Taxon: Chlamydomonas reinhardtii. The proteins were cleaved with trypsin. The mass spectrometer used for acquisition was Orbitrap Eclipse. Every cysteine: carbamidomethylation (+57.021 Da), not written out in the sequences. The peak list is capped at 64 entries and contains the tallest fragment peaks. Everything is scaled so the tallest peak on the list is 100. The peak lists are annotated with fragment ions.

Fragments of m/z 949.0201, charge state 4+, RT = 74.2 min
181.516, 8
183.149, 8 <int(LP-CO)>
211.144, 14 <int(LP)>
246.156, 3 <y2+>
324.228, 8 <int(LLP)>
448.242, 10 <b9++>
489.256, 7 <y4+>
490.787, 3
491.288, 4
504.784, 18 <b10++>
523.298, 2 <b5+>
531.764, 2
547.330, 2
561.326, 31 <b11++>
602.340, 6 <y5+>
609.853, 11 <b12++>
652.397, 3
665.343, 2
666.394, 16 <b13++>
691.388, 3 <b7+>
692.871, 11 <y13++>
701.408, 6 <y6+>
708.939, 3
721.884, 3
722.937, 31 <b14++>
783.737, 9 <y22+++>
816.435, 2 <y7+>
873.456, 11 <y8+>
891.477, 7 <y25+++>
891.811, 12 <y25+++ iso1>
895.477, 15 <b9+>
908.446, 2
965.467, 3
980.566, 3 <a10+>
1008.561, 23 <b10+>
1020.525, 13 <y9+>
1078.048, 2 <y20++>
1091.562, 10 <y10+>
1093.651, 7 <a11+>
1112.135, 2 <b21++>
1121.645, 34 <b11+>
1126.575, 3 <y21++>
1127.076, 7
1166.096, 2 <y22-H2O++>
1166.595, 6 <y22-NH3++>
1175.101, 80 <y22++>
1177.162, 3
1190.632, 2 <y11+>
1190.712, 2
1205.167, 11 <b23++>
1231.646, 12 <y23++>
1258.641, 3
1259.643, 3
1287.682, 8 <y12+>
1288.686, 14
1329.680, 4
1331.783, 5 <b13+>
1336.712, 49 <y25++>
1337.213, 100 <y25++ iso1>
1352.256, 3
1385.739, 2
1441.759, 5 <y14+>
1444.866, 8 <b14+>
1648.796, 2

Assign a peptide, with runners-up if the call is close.
TRPPAPAFGLLPLLPPGREELEGPPVAFGDVLGWAR
ID confidence: 0.99

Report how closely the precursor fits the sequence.
Calculation gives m/z 949.0202, hence an error of -0.1 ppm.